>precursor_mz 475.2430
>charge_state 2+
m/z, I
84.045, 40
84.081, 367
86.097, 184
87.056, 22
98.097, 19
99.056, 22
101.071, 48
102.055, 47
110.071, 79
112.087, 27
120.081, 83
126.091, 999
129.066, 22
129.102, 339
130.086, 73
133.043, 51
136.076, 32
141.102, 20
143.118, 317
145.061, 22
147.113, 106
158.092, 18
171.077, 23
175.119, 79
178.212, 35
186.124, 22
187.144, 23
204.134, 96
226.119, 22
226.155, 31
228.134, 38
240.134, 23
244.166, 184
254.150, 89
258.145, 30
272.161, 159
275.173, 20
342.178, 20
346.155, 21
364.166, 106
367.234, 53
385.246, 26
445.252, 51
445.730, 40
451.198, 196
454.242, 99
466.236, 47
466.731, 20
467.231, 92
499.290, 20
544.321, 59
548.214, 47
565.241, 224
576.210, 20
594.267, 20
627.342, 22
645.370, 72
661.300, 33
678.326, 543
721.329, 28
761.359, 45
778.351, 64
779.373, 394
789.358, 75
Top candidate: [+42.0106]-KTLNSC[+57.0215]GK
Confidence: secure, 99%
Modified residues: acetylation on the N-terminus and carbamidomethylation on C6; Molecular formula: C38H68N12O14S; Monoisotopic mass: 948.4699 Da; Share of listed intensity explained: 61%; Residues whose order the peaks leave open: none
Peak assignments:
* 84.081 = imm. K-NH3
* 86.097 = imm. L/I
* 87.056 = imm. N
* 129.102 = y1-H2O
* 130.086 = y1-NH3
* 133.043 = imm. C(cam)
* 143.118 = a1
* 147.113 = y1
* 186.124 = y2-H2O
* 204.134 = y2
* 228.134 = int LN
* 244.166 = a2
* 254.150 = b2-H2O
* 272.161 = b2
* 346.155 = y3-H2O
* 364.166 = y3
* 367.234 = b3-H2O
* 385.246 = b3
* 451.198 = y4
* 466.236 = p-H2O^2
* 466.731 = p-NH3^2
* 499.290 = b4
* 548.214 = y5-NH3
* 565.241 = y5
* 661.300 = y6-NH3
* 678.326 = y6
* 761.359 = y7-H2O
* 779.373 = y7

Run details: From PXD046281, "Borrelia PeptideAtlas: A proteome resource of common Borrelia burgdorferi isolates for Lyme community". Species of origin: Borreliella burgdorferi. Proteome resource for common Borrelia burgdorferi isolates, built from total proteome, secretome and membrane proteome datasets of laboratory and infective isolates grown under different conditions. These runs cover B31 in stationary phase, surface-biotinylated membrane proteome of B31-5A4, and a high pH fractionated total proteome of B31-5A4. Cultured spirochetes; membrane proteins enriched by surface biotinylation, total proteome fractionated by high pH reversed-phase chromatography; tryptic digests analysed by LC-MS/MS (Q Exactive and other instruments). Conditions of this sample: run type: fraction series; strain: B31-5A4; extract: total proteome, high pH reversed-phase fractionation; fraction: fraction 10.